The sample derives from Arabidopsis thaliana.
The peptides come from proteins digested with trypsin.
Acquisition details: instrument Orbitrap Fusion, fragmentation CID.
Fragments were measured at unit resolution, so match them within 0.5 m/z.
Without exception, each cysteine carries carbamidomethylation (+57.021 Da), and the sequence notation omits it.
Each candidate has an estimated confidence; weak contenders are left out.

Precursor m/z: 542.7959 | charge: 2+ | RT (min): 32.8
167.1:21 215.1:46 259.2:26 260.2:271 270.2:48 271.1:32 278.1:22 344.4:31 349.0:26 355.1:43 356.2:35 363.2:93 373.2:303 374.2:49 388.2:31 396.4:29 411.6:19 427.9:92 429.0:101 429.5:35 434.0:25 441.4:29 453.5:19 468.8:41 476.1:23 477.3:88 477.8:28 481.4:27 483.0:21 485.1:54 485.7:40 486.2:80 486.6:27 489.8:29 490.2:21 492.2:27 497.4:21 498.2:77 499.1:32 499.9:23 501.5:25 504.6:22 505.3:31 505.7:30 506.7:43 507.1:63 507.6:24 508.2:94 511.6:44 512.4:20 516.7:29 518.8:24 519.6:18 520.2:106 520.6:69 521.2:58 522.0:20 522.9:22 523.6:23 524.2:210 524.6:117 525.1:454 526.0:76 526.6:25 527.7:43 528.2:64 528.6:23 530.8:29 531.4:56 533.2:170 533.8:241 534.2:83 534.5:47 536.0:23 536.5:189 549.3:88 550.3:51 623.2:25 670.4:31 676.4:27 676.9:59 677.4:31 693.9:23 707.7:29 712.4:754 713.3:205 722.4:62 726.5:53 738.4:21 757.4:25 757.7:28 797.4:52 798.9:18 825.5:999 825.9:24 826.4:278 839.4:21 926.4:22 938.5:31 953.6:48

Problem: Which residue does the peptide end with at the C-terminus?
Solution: R = arginine.

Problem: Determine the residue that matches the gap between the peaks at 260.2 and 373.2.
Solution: Between the peaks lies a gap of 113.0, matching leucine or isoleucine (L/I), for which the residue mass is 113.1.

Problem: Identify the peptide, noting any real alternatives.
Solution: MKIYSVSTR
Estimated confidence: confident, 99%
Lower-ranked matches: none

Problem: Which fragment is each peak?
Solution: y7 825.5, y6 712.4, b3 373.2, b2 260.2, parent-H2O²⁺ 533.8, y6 M+1 713.3, y3 363.2, y5 549.3, y8²⁺ 477.3, b6 722.4, b3 M+1 374.2, y8 953.6, y2-NH3 259.2

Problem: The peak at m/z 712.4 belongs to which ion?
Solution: Peak at m/z 712.4, assigned y6: the last 6 residues (YSVSTR), charge 1+.

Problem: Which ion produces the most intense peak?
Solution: The annotation at m/z 825.5 is y7, which stands for the last 7 residues (IYSVSTR), charge 1+.